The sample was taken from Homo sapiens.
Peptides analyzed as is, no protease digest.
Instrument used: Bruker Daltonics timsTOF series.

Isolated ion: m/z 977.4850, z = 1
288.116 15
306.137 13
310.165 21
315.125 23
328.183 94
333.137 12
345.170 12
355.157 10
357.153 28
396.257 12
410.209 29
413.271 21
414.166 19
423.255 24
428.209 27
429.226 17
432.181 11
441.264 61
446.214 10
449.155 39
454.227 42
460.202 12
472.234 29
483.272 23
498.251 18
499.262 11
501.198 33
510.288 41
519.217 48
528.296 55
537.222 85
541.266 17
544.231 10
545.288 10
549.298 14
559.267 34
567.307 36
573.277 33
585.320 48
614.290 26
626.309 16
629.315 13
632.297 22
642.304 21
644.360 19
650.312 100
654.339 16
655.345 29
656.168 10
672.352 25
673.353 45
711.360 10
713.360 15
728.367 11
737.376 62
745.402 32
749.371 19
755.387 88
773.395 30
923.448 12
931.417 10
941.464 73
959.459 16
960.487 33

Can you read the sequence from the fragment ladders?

The 1+ precursor ion, m/z 977.4850, has neutral mass 976.478 Da.

y series, C-terminal end first, starting from the mass of water plus a proton (19.018):
y2 306.137: +287.119 = possibly T + W
y? 537.222: +231.085 = possibly C + K, or C + Q
y? 650.312: +113.090 = L/I
y? 749.371: +99.059 = V
Whole peptide (MH+) minus the last y ion: 228.11 = possibly D + L/I, or E + V

Here is the b series, read from the N-terminus and starting from a proton (1.007):
b? 328.183: +327.176 = an unread stretch
b? 441.264: +113.081 = L/I
b? 528.296: +87.032 = S
b? 585.320: +57.024 = G
b? 672.352: +87.032 = S
b? 773.395: +101.043 = T
From the last b ion up to MH+ less water: 186.08 = W

Together the steps give [228.11 Da]VLSGSTW, with each open stretch written as its mass. L = Leu or Ile.

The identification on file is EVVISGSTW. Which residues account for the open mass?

EV weighs 228.111, for the gap of 228.11.
Peptide mass: 976.487 Da (calculated).

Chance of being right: 99%
Explained peaks: 306.137 y2, 328.183 b3, 333.137 SGST internal, 345.170 ISGS internal, 413.271 a4, 423.255 b4-18, 432.181 y4-18, 441.264 b4, 510.288 b5-18, 519.217 y5-18, 528.296 b5, 537.222 y5, 567.307 b6-18, 585.320 b6, 632.297 y6-18, 644.360 a7, 650.312 y6, 654.339 b7-18, 672.352 b7, 745.402 a8, 749.371 y7, 755.387 b8-18, 773.395 b8, 959.459 parent-18